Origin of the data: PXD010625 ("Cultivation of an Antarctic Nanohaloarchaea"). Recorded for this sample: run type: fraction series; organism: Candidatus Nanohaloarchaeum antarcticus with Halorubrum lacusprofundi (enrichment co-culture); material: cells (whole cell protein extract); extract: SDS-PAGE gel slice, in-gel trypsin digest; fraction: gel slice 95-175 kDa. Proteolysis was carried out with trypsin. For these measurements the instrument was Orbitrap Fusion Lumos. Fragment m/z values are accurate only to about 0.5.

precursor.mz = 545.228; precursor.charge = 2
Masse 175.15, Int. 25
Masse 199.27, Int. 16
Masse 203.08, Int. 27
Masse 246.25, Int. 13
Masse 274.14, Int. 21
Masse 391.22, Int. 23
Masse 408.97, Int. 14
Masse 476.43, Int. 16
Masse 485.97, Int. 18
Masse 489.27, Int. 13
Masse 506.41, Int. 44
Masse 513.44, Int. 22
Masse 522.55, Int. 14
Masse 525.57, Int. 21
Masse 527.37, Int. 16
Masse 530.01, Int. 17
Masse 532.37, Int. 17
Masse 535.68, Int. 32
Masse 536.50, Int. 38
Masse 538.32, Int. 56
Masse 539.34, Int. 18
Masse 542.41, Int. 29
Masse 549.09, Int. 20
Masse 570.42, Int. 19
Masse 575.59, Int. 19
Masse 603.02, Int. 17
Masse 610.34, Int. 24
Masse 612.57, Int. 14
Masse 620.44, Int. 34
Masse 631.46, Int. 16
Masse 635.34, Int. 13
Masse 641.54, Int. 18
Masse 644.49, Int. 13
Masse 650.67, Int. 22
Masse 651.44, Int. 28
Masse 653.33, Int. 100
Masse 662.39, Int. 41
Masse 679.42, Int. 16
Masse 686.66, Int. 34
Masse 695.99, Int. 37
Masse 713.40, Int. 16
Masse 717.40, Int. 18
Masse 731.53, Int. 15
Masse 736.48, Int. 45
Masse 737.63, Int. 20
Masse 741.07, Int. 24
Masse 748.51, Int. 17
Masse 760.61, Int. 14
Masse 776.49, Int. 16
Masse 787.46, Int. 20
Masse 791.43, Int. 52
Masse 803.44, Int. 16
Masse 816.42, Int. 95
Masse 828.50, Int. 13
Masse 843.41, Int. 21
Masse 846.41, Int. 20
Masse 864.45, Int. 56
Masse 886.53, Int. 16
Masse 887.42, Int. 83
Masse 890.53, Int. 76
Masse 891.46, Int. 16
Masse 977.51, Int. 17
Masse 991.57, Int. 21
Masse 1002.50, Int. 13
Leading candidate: SDAYDFSER - very strong
Mods: none; Molecular formula: C46H64N12O19; Intensity explained: 30%; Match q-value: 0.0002; Neutral mass: 1088.441 Da
Peak annotations:
Masse 175.15, Int. 25 = y1
Masse 199.27, Int. 16 = ?
Masse 203.08, Int. 27 = b2
Masse 246.25, Int. 13 = ?
Masse 274.14, Int. 21 = b3
Masse 391.22, Int. 23 = y3
Masse 408.97, Int. 14 = ?
Masse 476.43, Int. 16 = ?
Masse 485.97, Int. 18 = ?
Masse 489.27, Int. 13 = ?
Masse 506.41, Int. 44 = ?
Masse 513.44, Int. 22 = ?
Masse 522.55, Int. 14 = ?
Masse 525.57, Int. 21 = ?
Masse 527.37, Int. 16 = ?
Masse 530.01, Int. 17 = ?
Masse 532.37, Int. 17 = ?
Masse 535.68, Int. 32 = ?
Masse 536.50, Int. 38 = precursor-H2O²⁺
Masse 538.32, Int. 56 = y4
Masse 539.34, Int. 18 = y4 M+1
Masse 542.41, Int. 29 = ?
Masse 549.09, Int. 20 = ?
Masse 570.42, Int. 19 = ?
Masse 575.59, Int. 19 = ?
Masse 603.02, Int. 17 = ?
Masse 610.34, Int. 24 = ?
Masse 612.57, Int. 14 = ?
Masse 620.44, Int. 34 = ?
Masse 631.46, Int. 16 = ?
Masse 635.34, Int. 13 = y5-H2O
Masse 641.54, Int. 18 = ?
Masse 644.49, Int. 13 = ?
Masse 650.67, Int. 22 = ?
Masse 651.44, Int. 28 = ?
Masse 653.33, Int. 100 = y5
Masse 662.39, Int. 41 = ?
Masse 679.42, Int. 16 = ?
Masse 686.66, Int. 34 = ?
Masse 695.99, Int. 37 = ?
Masse 713.40, Int. 16 = ?
Masse 717.40, Int. 18 = ?
Masse 731.53, Int. 15 = ?
Masse 736.48, Int. 45 = ?
Masse 737.63, Int. 20 = ?
Masse 741.07, Int. 24 = ?
Masse 748.51, Int. 17 = ?
Masse 760.61, Int. 14 = ?
Masse 776.49, Int. 16 = ?
Masse 787.46, Int. 20 = ?
Masse 791.43, Int. 52 = ?
Masse 803.44, Int. 16 = ?
Masse 816.42, Int. 95 = y6
Masse 828.50, Int. 13 = ?
Masse 843.41, Int. 21 = ?
Masse 846.41, Int. 20 = ?
Masse 864.45, Int. 56 = ?
Masse 886.53, Int. 16 = ?
Masse 887.42, Int. 83 = y7
Masse 890.53, Int. 76 = ?
Masse 891.46, Int. 16 = ?
Masse 977.51, Int. 17 = ?
Masse 991.57, Int. 21 = ?
Masse 1002.50, Int. 13 = y8